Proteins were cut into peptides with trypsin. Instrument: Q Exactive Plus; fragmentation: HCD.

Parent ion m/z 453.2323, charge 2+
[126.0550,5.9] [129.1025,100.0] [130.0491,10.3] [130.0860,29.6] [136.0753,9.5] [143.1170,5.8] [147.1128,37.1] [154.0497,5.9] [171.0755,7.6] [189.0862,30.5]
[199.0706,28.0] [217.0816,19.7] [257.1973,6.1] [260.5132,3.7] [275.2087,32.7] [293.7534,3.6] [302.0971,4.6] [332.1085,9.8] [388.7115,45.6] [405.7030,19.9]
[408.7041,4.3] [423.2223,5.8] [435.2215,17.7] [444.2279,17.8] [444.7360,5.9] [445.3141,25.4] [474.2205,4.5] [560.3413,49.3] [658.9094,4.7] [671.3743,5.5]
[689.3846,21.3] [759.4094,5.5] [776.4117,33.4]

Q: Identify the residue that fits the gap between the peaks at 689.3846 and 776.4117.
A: Subtraction gives 87.0271, which matches the residue mass of serine (S) (87.0320).

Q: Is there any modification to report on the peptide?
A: Yes, record acetylation on the N-terminus.

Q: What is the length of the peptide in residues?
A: Number of residues: 8.

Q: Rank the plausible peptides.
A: [+42.0106]-SSEDGIKK
Estimated confidence: very high, 99%
Alternative assignments: none found

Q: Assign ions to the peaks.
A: y1-H2O+ = 129.1025; b1+ = 130.0491; y1-NH3+ = 130.0860; y1+ = 147.1128; a2+ = 189.0862; b2-H2O+ = 199.0706; b2+ = 217.0816; y2-H2O+ = 257.1973; y2+ = 275.2087; internal EDG = 302.0971; internal SED = 332.1085; y7++ = 388.7115; precursor-H2O++ = 444.2279; y4+ = 445.3141; y5+ = 560.3413; y6-H2O+ = 671.3743; y6+ = 689.3846; y7+ = 776.4117

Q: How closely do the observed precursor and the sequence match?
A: Theoretical m/z 453.2324; mass error -0.1 ppm.

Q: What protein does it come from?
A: V-type proton ATPase subunit G (atp6v1g, Q54Z13), residues 2 to 9.

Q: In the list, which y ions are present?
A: y1, y2, y4, y5, y6 and y7.